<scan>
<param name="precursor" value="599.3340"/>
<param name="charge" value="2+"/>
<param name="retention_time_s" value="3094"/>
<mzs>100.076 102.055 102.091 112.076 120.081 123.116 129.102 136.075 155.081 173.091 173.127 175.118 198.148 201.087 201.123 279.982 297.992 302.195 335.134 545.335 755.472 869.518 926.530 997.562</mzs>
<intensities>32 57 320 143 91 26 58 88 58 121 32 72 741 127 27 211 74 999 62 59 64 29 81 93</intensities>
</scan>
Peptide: AEAGGGPISVIAR
Assignment confidence: high
Lower-ranked matches: nothing close
Modifications: none
Calculated monoisotopic mass: 1196.6513 Da
Error: +1.8 ppm
Bonds covered: 6 of 12
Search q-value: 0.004
Identified fragments:
ion	m/z
imm E	102.055
a2	173.091
y1	175.118
b2	201.087
y5	545.335
y7	755.472
y9	869.518
y10	926.530
y11	997.562

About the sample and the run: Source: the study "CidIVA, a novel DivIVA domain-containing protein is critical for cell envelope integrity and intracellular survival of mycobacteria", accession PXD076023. Recorded for this sample: organism: Mycobacterium smegmatis; material: cell lysate immunoprecipitate; treatment: anti-FLAG pull-down; time: 12 h growth. Proteolysis: trypsin. Peptides were fragmented with HCD and the spectra were recorded on orbitrap.